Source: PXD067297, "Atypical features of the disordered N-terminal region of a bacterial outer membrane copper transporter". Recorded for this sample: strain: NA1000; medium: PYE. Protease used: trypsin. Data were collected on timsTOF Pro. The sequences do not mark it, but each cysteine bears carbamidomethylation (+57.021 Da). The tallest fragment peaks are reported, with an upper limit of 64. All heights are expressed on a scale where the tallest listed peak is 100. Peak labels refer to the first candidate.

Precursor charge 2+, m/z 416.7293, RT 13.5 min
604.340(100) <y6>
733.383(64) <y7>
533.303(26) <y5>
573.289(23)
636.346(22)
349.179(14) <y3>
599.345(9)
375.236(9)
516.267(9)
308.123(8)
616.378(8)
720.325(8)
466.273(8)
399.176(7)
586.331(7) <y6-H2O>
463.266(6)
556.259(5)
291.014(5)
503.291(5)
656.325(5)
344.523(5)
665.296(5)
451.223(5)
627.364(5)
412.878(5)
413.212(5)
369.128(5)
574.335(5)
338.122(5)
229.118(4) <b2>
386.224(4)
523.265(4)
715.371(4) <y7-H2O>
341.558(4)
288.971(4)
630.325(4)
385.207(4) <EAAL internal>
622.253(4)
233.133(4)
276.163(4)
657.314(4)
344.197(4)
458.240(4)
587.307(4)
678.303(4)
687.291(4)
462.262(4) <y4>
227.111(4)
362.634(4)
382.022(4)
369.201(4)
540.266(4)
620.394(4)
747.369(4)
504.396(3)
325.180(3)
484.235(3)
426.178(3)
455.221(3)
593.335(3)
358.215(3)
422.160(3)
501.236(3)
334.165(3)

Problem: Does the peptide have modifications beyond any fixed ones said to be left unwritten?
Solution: No.

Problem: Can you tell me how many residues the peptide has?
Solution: It has 8 residues.

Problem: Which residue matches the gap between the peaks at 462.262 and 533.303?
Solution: Observed 71.041, residue mass 71.037, matched to alanine (A).

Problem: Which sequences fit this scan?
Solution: VEAALSSR [99%]